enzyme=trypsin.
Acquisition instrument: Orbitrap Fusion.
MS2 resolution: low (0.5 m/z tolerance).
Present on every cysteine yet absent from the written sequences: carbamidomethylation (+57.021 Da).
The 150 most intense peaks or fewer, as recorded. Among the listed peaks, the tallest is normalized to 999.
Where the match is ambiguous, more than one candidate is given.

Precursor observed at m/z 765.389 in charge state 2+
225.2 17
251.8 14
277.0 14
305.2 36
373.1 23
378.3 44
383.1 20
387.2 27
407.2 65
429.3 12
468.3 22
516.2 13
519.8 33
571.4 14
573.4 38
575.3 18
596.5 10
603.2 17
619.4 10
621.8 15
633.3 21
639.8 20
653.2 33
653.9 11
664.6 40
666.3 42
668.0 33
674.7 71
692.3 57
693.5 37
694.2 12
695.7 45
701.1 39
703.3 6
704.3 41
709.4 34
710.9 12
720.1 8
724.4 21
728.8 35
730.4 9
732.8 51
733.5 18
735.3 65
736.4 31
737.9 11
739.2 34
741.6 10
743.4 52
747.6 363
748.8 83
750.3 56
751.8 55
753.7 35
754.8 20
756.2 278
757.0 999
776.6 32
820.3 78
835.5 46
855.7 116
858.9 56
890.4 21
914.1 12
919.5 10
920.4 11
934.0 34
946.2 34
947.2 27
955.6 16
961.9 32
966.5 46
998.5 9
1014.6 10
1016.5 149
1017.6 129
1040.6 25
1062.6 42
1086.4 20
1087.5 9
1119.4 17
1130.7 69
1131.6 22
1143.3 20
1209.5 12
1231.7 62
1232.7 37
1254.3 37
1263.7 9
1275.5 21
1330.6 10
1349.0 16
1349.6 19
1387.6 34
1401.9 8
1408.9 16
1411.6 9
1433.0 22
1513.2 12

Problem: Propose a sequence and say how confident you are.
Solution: QAVTNPHNTVYGTK
Match probability: 99%

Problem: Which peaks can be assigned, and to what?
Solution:
305.2: y3
468.3: y4
756.2: p-H2O^2+
1016.5: y9
1062.6: b10
1130.7: y10
1131.6: y10 iso1
1231.7: y11
1232.7: y11 iso1

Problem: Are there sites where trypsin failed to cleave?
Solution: Count: 0.